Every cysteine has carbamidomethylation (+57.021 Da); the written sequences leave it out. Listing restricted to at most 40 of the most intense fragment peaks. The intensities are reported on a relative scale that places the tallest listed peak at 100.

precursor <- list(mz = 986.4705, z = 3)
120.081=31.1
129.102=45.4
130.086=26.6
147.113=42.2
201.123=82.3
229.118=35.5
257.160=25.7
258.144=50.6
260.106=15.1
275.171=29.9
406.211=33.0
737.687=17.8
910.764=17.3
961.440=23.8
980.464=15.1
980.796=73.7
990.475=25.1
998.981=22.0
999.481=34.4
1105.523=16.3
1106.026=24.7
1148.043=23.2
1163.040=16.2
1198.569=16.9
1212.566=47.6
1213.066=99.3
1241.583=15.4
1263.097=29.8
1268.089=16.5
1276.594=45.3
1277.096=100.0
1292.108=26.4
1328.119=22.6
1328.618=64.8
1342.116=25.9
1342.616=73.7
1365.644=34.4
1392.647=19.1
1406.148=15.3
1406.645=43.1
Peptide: EVFTGVDQLRREFSACTPSNEQMQK - 0.90
Mass error: +3.0 ppm; Intensity explained: 81%; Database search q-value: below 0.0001; Protein: Eukaryotic translation initiation factor 3 subunit M (LOC113508254, A0A7E5X1G5); Precursor neutral mass: 2956.390 Da
Identified fragments: {"imm F": 120.081, "y1-H2O": 129.102, "y1-NH3": 130.086, "y1": 147.113, "a2": 201.123, "b2": 229.118, "y2-H2O": 257.160, "y2-NH3": 258.144, "internal QM": 260.106, "y2": 275.171, "y3": 406.211, "y8": 961.440, "precursor-H2O^3": 980.464, "precursor-NH3^3": 980.796, "b17-NH3^2": 990.475, "b17^2": 998.981, "b17^2 13C": 999.481, "y18^2": 1105.523, "y18^2 13C": 1106.026, "b20^2": 1148.043, "y19^2": 1163.040, "b21^2": 1212.566, "b21^2 13C": 1213.066, "b22-NH3^2": 1268.089, "b22^2": 1276.594, "b22^2 13C": 1277.096, "b23^2": 1342.116, "b23^2 13C": 1342.616, "b24^2": 1406.148, "b24^2 13C": 1406.645}

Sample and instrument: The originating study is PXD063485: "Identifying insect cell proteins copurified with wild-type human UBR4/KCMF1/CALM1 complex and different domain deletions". Material from Trichoplusia ni was analysed. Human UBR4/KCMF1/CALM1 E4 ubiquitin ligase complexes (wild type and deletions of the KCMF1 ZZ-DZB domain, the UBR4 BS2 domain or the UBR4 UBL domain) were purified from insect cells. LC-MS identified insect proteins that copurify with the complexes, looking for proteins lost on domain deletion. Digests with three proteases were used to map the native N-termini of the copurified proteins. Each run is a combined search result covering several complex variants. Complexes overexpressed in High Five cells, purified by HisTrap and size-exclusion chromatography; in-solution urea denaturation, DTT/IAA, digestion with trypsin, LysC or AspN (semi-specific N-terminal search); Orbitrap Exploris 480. Sample conditions: strain: High Five cells; material: purified recombinant human UBR4/KCMF1/CALM1 complex with copurified insect proteins; extract: HisTrap affinity and size-exclusion purification. Digestion enzyme: trypsin. Mass spectrometer Orbitrap Exploris 480, fragmentation HCD.